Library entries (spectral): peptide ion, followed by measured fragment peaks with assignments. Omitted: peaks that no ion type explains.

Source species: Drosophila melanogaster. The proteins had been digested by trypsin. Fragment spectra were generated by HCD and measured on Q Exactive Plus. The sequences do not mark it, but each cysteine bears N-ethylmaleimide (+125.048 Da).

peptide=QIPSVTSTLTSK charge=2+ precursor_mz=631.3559
101.071	4	a1
129.103	10	y1-H2O
147.113	6	y1
157.097	3	PS-CO internal
167.082	2	PS-H2O internal
185.092	8	PS internal
201.123	3	VT internal
214.155	93	a2
224.140	21	b2-H2O
225.124	5	b2-NH3
234.145	2	y2
242.150	33	b2
266.150	5	PSV-H2O internal
284.159	3	PSV internal
335.193	2	y3
385.208	3	PSVT internal
501.777	4	y10-H2O^2
510.783	65	y10^2
622.349	13	precursor-H2O^2
636.357	6	y6
737.405	17	y7
836.473	7	y8
923.504	10	y9
1002.547	4	y10-H2O
1020.558	100	y10
Confidence: firm

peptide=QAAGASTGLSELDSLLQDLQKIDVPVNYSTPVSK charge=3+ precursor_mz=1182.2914
254.114	12	b3-NH3
271.140	23	b3
311.135	37	b4-NH3
328.162	10	b4
382.172	38	b5-NH3
399.198	14	b5
430.266	41	y4
469.203	11	b6-NH3
531.313	9	y5
618.345	7	y6
644.303	9	b8
740.357	12	b9-NH3
757.390	9	b9
781.409	8	y7
895.453	7	y8
1069.521	7	b12-NH3
1072.582	7	y19^2
1091.574	98	y10
1111.584	7	b22-H2O^2
1120.588	7	b22^2
1169.100	7	b23-H2O^2
1172.646	20	y21^2
1176.283	100	precursor-H2O^3
1190.639	23	y11
1219.137	11	b24-NH3^2
1227.640	10	b24^2
1230.161	14	y22^2
1286.705	20	y23^2
1305.670	31	y12
1351.225	16	y24^2
1386.230	6	y25-NH3^2
1394.737	67	y25^2
1418.755	17	y13
1451.275	17	y26^2
1479.791	49	y27^2
1530.312	27	y28^2
1573.833	42	y29^2
1609.344	6	y30^2
1637.861	29	y31^2
1673.375	20	y32^2
Confidence: firm

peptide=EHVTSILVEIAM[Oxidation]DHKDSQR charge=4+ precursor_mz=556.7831
175.119	6	y1
185.165	11	LV-CO internal
201.124	10	VT internal
213.160	5	LV internal
215.139	7	EI-CO internal
229.118	15	VE internal
243.134	5	EI internal
249.099	7	b2-H2O
267.109	9	b2
348.168	4	b3-H2O
366.177	16	b3
385.699	11	y6^2
390.210	18	y3
390.718	4	b7^2
443.208	17	y7^2
449.215	8	y11^3
467.225	9	b4
482.233	6	y12^3
484.732	5	y8-CH4SO^2
505.237	12	y4
516.731	12	y8^2
520.250	17	y9-CH4SO^2
536.246	20	b5-H2O
543.244	4	y9-H2O^2
552.249	52	y9^2
554.257	16	b5
576.792	18	y10-CH4SO^2
599.784	4	y10-H2O^2
608.791	64	y10^2
633.334	8	y5
639.347	5	a6
641.313	24	b17^3
649.331	61	b6-H2O
664.307	36	y11-H2O^2
667.341	50	b6
673.312	100	y11^2
690.848	29	y12-CH4SO^2
713.840	4	y12-H2O^2
714.343	5	y12-H2O^2+i
722.846	71	y12^2
747.391	4	y13-CH4SO^2
752.433	6	a7
762.414	11	b7-H2O
770.391	17	y6
779.389	12	y13^2
780.427	60	b7
879.496	7	b8
885.417	9	y7
1008.538	6	b9
1103.490	5	y9
Confidence: firm